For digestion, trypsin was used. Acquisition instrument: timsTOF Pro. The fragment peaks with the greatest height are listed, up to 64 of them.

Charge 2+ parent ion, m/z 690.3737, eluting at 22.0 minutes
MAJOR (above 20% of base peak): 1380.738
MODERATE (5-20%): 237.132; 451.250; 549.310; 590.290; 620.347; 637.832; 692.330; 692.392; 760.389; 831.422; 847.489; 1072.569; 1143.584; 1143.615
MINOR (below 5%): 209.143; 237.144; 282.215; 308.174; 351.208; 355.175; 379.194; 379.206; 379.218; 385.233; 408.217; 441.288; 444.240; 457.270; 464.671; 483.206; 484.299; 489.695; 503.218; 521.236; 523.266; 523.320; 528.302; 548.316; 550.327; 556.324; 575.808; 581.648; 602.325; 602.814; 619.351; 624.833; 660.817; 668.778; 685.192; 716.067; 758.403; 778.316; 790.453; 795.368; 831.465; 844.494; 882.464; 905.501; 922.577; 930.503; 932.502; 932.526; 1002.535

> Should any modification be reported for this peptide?
No, there is none to report.

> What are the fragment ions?
209.143 a2 | 237.132 b2 | 308.174 b3 | 379.206 b4 | 549.310 b6 | 590.290 y6 | 620.347 b7 | 760.389 y8 | 790.453 b9 | 831.422 y9 | 847.489 b10 | 930.503 y10 | 1072.569 y12 | 1143.615 y13

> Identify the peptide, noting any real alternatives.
{"HVAAAVAAVGGDVSR": "99%"}